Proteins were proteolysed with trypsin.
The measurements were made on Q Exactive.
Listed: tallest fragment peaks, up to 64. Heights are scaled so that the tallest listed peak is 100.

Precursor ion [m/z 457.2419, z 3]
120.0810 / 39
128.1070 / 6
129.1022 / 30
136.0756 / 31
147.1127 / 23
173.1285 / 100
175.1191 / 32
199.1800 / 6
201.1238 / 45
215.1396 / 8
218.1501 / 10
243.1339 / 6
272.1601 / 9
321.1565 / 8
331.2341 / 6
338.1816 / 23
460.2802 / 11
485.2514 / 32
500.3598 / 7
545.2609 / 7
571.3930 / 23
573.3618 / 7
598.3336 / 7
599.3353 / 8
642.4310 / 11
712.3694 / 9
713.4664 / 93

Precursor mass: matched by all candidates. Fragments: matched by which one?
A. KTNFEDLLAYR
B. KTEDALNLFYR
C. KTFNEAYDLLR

B

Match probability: 99%
Peak assignments: {"Imm-F": 120.08, "Imm-Y": 136.08, "y1+": 175.12, "y2-NH3+": 321.16, "y2+": 338.18, "y3+": 485.25, "b5+": 545.26, "y4+": 598.33, "y5+": 712.37}
Probable second peptide in the scan: SIAAAVLLR (2+), giving b2+ 201.12, b3+ 272.16, y5+ 571.39, y6+ 642.43, y7+ 713.47